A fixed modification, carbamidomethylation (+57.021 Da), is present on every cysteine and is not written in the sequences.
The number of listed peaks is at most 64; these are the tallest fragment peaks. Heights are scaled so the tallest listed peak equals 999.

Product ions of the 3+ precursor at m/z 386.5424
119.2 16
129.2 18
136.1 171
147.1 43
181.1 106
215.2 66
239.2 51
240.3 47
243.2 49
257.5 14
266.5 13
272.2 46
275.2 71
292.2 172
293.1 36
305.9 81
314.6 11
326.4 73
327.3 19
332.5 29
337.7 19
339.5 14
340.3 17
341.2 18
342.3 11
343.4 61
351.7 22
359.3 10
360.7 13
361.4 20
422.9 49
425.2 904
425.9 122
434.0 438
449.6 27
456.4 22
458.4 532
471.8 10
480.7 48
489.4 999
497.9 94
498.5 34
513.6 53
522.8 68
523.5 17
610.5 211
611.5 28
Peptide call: YQQKPGLAPR
Match probability: 99%
Alternatives: none
Calculated mass: 1156.6353 Da
Explained intensity: 26%
Precursor neutral mass: 1156.605 Da
Termini: one end was not made by the enzyme
Explained peaks:
136.1  Y immonium
292.2  b2
305.9  y6++
343.4  y3
351.7  b6++
434.0  y8++
456.4  y4
497.9  y9++
610.5  y6
611.5  y6 isotope

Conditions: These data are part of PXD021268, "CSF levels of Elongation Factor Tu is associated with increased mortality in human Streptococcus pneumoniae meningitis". The sample was obtained from Homo sapiens. Sample details: material: cerebrospinal fluid; clinical group: pneumococcal meningitis; time: hospital admission, before antibiotics. For digestion, trypsin was used. Instrument and fragmentation method: LTQ Orbitrap, CID. Fragments were measured at unit resolution, so match them within 0.5 m/z.